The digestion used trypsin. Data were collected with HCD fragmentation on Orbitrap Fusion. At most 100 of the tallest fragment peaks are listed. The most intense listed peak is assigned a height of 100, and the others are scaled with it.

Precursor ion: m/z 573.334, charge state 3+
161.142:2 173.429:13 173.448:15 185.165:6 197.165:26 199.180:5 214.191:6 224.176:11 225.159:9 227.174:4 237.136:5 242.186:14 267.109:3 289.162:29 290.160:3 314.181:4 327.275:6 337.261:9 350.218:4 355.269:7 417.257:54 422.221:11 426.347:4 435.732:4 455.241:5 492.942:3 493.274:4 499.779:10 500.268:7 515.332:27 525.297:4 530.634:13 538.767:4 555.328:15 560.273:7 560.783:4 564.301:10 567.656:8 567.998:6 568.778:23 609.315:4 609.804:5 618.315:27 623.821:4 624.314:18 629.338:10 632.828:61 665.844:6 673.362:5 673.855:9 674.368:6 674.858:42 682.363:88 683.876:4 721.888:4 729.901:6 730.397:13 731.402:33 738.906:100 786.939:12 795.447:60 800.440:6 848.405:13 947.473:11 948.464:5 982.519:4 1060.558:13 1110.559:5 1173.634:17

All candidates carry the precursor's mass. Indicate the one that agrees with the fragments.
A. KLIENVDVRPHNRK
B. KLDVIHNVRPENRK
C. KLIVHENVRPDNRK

Answer: C

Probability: 99%
Matched peaks:
internal-LI-CO	199.180
a2	214.191
b2-H2O	224.176
b2-NH3	225.159
internal-LI	227.174
internal-VH	237.136
b2	242.186
internal-HE	267.109
a3	327.275
b3-H2O	337.261
internal-IVH	350.218
b3	355.269
y3	417.257
y11^3	455.241
y12^3	492.942
y12^3+i	493.274
y8^2	499.779
y13^3	530.634
y9^2	564.301
precursor-NH3^3	567.656
y10-H2O^2	623.821
y10-NH3^2	624.314
y5	629.338
y10^2	632.828
y11-H2O^2	673.362
y11-NH3^2	673.855
y11^2	682.363
y12-H2O^2	729.901
y12-NH3^2	730.397
y12^2	738.906
y13-NH3^2	786.939
y13^2	795.447
y9-NH3	1110.559